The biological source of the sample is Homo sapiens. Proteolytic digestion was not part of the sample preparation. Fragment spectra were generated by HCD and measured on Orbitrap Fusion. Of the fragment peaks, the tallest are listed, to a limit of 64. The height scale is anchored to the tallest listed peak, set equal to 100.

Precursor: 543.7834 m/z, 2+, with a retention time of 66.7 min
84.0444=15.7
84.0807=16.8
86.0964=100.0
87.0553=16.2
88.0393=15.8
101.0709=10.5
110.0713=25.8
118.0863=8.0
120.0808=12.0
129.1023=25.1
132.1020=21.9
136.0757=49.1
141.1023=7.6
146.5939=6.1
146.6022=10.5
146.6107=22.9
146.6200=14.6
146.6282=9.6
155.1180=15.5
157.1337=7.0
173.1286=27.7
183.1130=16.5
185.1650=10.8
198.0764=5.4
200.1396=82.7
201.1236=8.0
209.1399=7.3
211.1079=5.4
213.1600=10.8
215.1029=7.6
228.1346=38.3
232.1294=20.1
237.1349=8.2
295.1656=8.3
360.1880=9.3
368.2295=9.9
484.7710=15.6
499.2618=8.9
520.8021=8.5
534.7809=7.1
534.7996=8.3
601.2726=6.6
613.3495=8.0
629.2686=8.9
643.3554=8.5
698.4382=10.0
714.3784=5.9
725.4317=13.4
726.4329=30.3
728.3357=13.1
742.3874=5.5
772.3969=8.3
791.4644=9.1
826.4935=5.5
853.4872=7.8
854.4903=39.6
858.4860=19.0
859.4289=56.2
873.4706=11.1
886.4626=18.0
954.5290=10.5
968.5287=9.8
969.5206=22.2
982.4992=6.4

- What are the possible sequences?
  NLSEFQHVI
ID confidence: 99%
Next best: n/a

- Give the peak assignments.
  Imm-L/I = 86.0964 | a2 = 200.1396 | y7 = 859.4289 | b2 = 228.1346 | Imm-H = 110.0713 | y1 = 132.1020 | a1 = 87.0553 | Imm-E-H2O = 84.0444 | Imm-F = 120.0808 | y2-H2O = 213.1600 | Imm-Q = 101.0709 | y3 = 368.2295 | y5 = 643.3554 | y6 = 772.3969 | prec-H2O++ = 534.7809 | b2-NH3 = 211.1079
Looks chimeric with: NLDRLIQNV (2+, m/z 542.81): y1 = 118.0863 | y2 = 232.1294 | y3 = 360.1880 | b4 = 499.2618 | b6 = 725.4317 | b7 = 853.4872